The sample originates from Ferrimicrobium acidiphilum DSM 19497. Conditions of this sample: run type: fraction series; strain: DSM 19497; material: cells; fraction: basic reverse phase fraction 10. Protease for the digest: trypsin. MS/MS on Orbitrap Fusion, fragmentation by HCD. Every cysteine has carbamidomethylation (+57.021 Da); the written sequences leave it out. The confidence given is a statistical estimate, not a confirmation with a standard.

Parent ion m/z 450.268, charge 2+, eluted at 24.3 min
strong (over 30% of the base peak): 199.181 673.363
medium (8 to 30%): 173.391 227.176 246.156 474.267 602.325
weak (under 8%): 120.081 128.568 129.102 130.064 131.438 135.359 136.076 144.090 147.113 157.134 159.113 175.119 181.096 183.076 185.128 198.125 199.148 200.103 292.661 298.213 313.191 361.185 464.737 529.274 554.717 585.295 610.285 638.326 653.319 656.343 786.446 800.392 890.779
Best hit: LIAQLDAR
Estimated confidence: firm, 99%
Modifications: none | Explained intensity: 81% | Cleavages seen: 7 of 7 | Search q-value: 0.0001 | Organism: Ferrimicrobium acidiphilum | Observed mass: 898.521 Da | Order not shown by the fragments: none
Explained peaks: y6+ at 673.363, a2+ at 199.181, y2+ at 246.156, b2+ at 227.176, y5+ at 602.325, y4+ at 474.267, y7+ at 786.446, y3+ at 361.185, internal AQ at 200.103, y1+ at 175.119, y5-NH3+ at 585.295, y6-NH3+ at 656.343, internal IA-CO at 157.134, internal IA at 185.128, y5-H2O++ at 292.661, b3+ at 298.213